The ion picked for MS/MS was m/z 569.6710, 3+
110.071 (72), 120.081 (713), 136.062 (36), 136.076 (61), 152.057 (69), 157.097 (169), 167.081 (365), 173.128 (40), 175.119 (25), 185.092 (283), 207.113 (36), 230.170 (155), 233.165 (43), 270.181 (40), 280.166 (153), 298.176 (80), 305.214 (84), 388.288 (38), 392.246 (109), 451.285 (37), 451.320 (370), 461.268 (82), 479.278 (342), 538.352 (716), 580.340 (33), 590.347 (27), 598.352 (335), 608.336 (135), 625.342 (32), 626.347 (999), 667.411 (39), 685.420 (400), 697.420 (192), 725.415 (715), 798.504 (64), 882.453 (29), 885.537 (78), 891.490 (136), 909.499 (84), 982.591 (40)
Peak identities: 451.320 y1, 538.352 y2, 685.420 y3, 798.504 y4, 885.537 y5, 982.591 y6, 392.246 b1, 479.278 b2, 626.347 b3, 725.415 b4, 909.499 b6, 667.411 y3-H2O, 461.268 b2-H2O, 608.336 b3-H2O, 891.490 b6-H2O, 451.285 a2, 598.352 a3, 697.420 a4, 157.097 int(PS-CO), 167.081 int(PS-H2O), 185.092 int(PS), 280.166 int(PSL-H2O), 298.176 int(PSL), 120.081 imm F, 305.214 cleaved tag
Best hit: (tmtpro)-SSFVPSLFSK(tmtpro)
P(correct): 99%
Modifications: a TMTpro tag on the N-terminus and a TMTpro tag on K10
Chemical formula: C68[13C]14H129N13[15N]4O21
Monoisotopic mass: 1705.9900 Da
Precursor error: +0.7 ppm
Share of listed intensity explained: 90%
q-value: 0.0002
Protein: Caspase-7 (CASP7, P55210)
Protein positions: 29-38
Precursor neutral mass: 1705.991 Da
Order not fixed by the main ion series: none

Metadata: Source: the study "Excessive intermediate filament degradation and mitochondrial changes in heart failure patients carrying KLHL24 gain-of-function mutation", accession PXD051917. Taxonomy: Homo sapiens. The proteins were cleaved with trypsin. Precursors were fragmented using HCD; instrument: Orbitrap Exploris 480.